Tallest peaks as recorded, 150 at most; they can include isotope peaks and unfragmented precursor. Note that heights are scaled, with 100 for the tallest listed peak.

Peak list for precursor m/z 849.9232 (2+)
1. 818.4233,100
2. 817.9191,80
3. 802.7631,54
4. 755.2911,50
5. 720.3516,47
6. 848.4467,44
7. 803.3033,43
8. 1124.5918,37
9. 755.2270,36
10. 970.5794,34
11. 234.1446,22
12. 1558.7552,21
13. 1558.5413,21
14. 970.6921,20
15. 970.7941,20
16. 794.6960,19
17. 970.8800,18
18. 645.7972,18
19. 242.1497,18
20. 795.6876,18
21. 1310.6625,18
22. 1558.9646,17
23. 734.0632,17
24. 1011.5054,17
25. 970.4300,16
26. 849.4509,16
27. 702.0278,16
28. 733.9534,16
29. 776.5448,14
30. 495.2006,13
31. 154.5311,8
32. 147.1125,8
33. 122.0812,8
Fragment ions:
- 147.1125: y1 +K
- 234.1446: y2 +S
- 720.3516: y7
- 1011.5054: y9 +YK
- 1124.5918: y10 +L
- 1310.6625: y12 +AD
- 242.1497: b2 +IQ
- 817.9191: prec-CH4SO 2+
- 818.4233: prec-CH4SO 2+ iso1
Peptide matches:
* IQM[Oxidation]ADLYKGNTDVSK (confidence 0.99)
Theoretical neutral mass: 1697.8294 Da | Backbone bonds with an ion: 7 of 14 | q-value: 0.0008 | From protein: Ribosomal protein L5 (SS50377_19211, V6LLC9) | Observed mass: 1697.832 Da

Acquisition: Sample origin: Spironucleus salmonicida. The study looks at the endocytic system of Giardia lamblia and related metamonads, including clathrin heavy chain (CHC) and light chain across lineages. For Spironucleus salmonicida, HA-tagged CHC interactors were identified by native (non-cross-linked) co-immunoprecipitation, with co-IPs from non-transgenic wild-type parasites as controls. Recorded for this sample: extract: native anti-HA co-immunoprecipitation eluate. Proteins were digested with trypsin. For these measurements the instrument was Orbitrap Fusion Lumos.